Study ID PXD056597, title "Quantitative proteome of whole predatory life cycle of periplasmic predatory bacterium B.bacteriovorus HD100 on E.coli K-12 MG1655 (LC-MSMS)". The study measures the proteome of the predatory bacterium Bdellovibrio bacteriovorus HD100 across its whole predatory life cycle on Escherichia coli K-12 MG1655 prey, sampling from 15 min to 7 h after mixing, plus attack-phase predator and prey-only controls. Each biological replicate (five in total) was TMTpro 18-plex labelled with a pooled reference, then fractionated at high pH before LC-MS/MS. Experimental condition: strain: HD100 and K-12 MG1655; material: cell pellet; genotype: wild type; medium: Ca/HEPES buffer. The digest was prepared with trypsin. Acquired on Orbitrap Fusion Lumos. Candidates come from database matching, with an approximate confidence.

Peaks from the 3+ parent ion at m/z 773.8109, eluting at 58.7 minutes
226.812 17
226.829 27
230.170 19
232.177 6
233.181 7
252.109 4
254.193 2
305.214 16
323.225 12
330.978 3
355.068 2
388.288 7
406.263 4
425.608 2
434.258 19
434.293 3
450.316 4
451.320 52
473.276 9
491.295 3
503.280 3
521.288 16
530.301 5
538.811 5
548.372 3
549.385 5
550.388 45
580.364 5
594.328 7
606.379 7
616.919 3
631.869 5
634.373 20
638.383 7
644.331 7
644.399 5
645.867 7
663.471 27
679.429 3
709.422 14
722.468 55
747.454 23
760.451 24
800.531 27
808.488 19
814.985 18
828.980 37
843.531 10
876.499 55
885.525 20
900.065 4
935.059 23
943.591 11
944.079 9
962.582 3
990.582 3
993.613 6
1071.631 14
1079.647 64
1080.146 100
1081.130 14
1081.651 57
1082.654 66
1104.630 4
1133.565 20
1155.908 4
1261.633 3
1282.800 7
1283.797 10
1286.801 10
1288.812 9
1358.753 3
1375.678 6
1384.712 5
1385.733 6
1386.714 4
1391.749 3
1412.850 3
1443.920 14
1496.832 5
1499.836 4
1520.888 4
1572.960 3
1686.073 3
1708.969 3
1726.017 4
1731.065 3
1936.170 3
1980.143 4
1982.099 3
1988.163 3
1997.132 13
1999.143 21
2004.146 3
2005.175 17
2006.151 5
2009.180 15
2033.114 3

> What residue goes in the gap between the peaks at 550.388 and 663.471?
For a gap of 113.083, the match is leucine or isoleucine (L/I), with residue mass 113.084.

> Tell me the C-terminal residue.
The residue is lysine (K).

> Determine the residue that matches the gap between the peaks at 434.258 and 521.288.
Difference 87.030, in line with serine (S) (residue mass 87.032).

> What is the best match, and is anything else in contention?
{"(tmtpro)-ESILEPNK(tmtpro)HIVK(tmtpro)": "very high"}

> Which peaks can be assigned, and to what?
305.214 (whole tag), 406.263 (a1+), 434.258 (b1+), 434.293 (y1-NH3+), 451.320 (y1+), 503.280 (b2-H2O+), 521.288 (b2+), 550.388 (y2+), 606.379 (a3+), 616.919 (y5++), 634.373 (b3+), 663.471 (y3+), 722.468 (y7++), 747.454 (b4+), 760.451 (b8++), 800.531 (y4+), 828.980 (b9++), 843.531 (y9++), 876.499 (b5+), 885.525 (b10++), 900.065 (y10++), 935.059 (b11++), 943.591 (y11++), 993.613 (int. PNK(tmtpro)HIV), 1443.920 (y7+), 1572.960 (y8+)

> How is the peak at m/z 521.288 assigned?
It is b2+ at m/z 521.288: the first 2 residues (ES), charge 1+.

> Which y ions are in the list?
y1, y2, y3, y4, y5, y7, y8, y9, y10 and y11.

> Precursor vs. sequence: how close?
From the calculated m/z, 773.8121, an error of -1.5 ppm follows.

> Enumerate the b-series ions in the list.
b1, b2, b3, b4, b5, b8, b9, b10 and b11.